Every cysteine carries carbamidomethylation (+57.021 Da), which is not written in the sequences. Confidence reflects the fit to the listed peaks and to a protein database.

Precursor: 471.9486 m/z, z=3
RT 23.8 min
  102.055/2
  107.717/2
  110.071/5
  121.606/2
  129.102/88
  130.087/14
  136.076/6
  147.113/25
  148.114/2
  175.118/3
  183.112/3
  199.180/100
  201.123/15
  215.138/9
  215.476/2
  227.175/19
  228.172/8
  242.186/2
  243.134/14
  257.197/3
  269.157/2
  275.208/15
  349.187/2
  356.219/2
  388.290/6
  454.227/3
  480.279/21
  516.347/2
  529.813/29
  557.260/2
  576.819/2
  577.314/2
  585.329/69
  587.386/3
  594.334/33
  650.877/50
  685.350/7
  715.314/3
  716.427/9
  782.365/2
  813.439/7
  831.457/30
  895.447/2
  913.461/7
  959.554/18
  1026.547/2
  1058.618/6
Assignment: IIEVKDEAQIKK 99%
PTMs: none | Elemental formula: C63H112N16O20 | Backbone bonds with an ion: 11 of 11 | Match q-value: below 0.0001 | Neutral mass: 1412.824 Da | Order not shown by the fragments: none
Assignments: 199.18 a2, 129.10 y1-H2O, 585.33 y10-H2O 2+, 650.88 y11 2+, 594.33 y10 2+, 831.46 y7, 529.81 y9 2+, 147.11 y1, 480.28 y8 2+, 227.18 b2, 959.55 y8, 275.21 y2, 243.13 internal-IE, 130.09 y1-NH3, 215.14 internal-IE-CO, 716.43 y6, 228.17 internal-VK, 813.44 y7-H2O, 388.29 y3, 1058.62 y9, 587.39 y5, 257.20 y2-H2O, 1026.55 b9, 516.35 y4, 148.11 y1 isotope, 242.19 internal-IK, 356.22 b3, 102.06 immonium E

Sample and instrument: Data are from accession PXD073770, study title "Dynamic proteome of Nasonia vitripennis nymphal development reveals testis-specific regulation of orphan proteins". The sample was obtained from Nasonia vitripennis. Digestion: trypsin. The mass spectrometer was Q Exactive HF.